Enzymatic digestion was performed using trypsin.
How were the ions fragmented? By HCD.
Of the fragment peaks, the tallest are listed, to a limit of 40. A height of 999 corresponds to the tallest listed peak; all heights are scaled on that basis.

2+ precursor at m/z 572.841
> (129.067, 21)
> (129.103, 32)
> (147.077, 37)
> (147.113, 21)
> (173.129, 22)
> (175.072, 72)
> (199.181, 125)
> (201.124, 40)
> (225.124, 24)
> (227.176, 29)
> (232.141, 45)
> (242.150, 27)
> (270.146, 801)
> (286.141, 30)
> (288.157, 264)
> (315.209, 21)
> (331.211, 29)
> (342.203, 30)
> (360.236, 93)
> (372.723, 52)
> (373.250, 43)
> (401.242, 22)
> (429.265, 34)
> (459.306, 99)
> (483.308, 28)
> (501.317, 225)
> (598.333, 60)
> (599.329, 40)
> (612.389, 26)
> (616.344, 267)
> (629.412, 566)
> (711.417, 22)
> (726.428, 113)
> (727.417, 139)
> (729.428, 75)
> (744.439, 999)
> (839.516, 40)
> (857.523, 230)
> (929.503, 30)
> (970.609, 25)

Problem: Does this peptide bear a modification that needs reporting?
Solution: Yes, it is modified: deamidation on N5.

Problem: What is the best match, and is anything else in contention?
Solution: SSLIN(+0.98)GLVGRK
Confidence: 0.99
Other candidates: nothing close

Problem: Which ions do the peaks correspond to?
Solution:
mz,ion
147.11,y_1
360.24,y_3
459.31,y_4
629.41,y_6
315.21,y_6²⁺
744.44,y_7
372.72,y_7²⁺
857.52,y_8
429.27,y_8²⁺
970.61,y_9
175.07,b_2
288.16,b_3
401.24,b_4
129.10,y_1-H2O
612.39,y_6-NH3
727.42,y_7-NH3
270.15,b_3-H2O
147.08,a_2
173.13,int SL-CO
199.18,int LI-CO
201.12,int SL
227.18,int LI
286.14,int IN(+0.98)G
342.20,int LIN(+0.98)

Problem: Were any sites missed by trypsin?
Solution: After R10; 1 in total.